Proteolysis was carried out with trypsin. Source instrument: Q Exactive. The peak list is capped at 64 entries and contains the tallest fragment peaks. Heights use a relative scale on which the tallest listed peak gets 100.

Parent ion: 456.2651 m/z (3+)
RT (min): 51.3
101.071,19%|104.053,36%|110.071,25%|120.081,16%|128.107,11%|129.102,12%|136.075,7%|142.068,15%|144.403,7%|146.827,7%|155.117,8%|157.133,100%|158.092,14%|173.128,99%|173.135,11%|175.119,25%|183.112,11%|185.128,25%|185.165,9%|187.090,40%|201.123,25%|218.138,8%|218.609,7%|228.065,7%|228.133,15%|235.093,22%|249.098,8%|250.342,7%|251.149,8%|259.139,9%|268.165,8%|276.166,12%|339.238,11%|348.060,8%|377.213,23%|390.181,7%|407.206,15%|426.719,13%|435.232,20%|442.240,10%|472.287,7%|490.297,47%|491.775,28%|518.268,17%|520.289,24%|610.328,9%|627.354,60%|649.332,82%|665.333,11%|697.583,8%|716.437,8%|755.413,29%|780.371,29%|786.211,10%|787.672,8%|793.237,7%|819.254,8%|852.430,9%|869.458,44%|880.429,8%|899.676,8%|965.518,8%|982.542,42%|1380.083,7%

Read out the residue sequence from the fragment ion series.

Precursor m/z 456.2651 at 3+ works out to 1365.773 Da neutral mass.

Series: y; read from: C-terminus; start: water plus a proton (19.018):
y1 175.119: +156.101 = R
y2 276.166: +101.047 = T
y3 377.213: +101.047 = T
y4 490.297: +113.084 = L/I
y5 627.354: +137.057 = H
y6 755.413: +128.059 = Q
y7 869.458: +114.045 = N
y8 982.542: +113.084 = L/I
Last y ion to whole peptide (MH+): 384.24 = a gap that this step does not resolve

These steps get as far as {384.24}LNQHLTTR, leaving the gaps open. Mass does not tell L from I, so L stands for either.

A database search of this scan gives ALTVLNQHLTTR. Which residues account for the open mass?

ALTV accounts for the 384.24 gap (calc. 384.237).
Peptide mass: 1365.773 Da (calculated).

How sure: confident
Ion assignments:
y1 175.119
y2 276.166
y3 377.213
y4 490.297
y5 627.354
y6 755.413
y7 869.458
y7++ 435.232
y8 982.542
y8++ 491.775
b2 185.128
y1-NH3 158.092
y2-NH3 259.139
y4-H2O 472.287
y5-NH3 610.328
y7-NH3 852.430
y7-NH3++ 426.719
y8-NH3 965.518
b3-H2O 268.165
a2 157.133
internal-TV-CO 173.128
internal-TV-H2O 183.112
internal-TV 201.123
internal-LN 228.133
internal-HL 251.149
imm Q 101.071
imm H 110.071